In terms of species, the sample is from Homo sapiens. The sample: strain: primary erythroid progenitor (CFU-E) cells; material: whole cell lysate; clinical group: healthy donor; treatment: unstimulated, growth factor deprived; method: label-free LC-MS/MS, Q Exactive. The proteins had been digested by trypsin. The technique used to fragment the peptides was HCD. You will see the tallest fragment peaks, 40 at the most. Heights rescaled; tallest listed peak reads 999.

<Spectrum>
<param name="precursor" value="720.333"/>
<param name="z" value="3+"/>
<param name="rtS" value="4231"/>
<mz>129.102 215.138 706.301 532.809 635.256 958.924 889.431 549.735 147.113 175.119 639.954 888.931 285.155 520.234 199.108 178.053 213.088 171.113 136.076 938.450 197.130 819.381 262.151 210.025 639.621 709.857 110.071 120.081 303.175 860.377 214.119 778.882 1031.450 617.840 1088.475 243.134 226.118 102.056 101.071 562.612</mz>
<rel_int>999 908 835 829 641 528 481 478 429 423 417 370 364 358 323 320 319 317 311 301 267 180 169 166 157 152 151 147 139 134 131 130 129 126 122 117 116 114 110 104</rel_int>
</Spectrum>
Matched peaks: 215.138 a2, 706.301 y6, 635.256 y5, 958.924 y18++, 175.119 y1, 520.234 y4, 938.450 b9-H2O, 819.381 y7, 262.151 y2, 639.621 y18+++, 1031.450 y9, 1088.475 y10, 243.134 b2, 102.056 a1, 101.071 Imm-Q
Leading candidate: ELPTSQKGDDGPDIADEESR (90%)
Calculated monoisotopic mass: 2157.9662 Da | Explained intensity: 40% | Protein: Histone-lysine N-methyltransferase 2D (KMT2D, O14686) | Protein positions: 1816-1835 | Organism: Homo sapiens | Observed mass: 2157.977 Da | Order not shown by the fragments: E1-L2, P3-D10, P12-D13